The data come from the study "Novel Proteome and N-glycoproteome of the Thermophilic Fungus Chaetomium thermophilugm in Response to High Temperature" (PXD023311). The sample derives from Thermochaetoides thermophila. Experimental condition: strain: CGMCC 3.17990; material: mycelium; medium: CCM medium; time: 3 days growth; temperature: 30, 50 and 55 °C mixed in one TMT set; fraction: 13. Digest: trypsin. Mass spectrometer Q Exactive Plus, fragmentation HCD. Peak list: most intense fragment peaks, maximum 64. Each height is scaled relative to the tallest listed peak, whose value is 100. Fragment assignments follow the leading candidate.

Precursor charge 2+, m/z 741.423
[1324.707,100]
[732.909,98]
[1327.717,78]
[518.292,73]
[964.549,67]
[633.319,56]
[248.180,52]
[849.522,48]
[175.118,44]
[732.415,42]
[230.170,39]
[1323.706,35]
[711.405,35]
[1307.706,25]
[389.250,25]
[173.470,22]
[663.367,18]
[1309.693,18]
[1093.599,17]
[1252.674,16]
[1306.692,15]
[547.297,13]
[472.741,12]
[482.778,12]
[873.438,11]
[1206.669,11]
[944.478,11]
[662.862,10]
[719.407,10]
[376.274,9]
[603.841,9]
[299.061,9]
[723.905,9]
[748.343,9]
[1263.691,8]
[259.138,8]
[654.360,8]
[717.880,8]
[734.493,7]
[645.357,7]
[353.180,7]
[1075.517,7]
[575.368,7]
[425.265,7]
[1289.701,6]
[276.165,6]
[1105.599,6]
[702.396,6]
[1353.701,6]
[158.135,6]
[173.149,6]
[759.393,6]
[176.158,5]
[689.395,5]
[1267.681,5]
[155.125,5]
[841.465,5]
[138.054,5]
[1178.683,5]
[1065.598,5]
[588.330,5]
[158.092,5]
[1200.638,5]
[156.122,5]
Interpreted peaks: y1 +R = 175.118, y2 +T = 276.165, y3 +L = 389.250, y4 +E = 518.292, y5 +D = 633.319, y6 +D = 748.343, y7 +K(tmt) = 1105.599, b2 +(tmt)-FK(tmt) = 734.493, b3 +D = 849.522, b4 +D = 964.549, b4^2 = 482.778, b5 +E = 1093.599, b5^2 = 547.297, b6 +L = 1206.669, b6^2 = 603.841, b7^2 +T = 654.360, y1-17 = 158.092, y2-17 = 259.138, b7-18 = 1289.701, b7-18^2 = 645.357, a5 = 1065.598, a6 = 1178.683, prec-18^2 = 732.415, prec-17^2 = 732.909, tag ion = 230.170
Possible peptides:
* (tmt)-FK(tmt)DDELTR (99%)
PTMs: a TMT 6/10/11-plex tag on the N-terminus and a TMT 6/10/11-plex tag on K2
Chemical formula: C60[13C]8H110N14[15N]2O20
Matched intensity: 51%
Bond coverage: 7 of 7
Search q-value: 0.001
Measured neutral mass: 1480.831 Da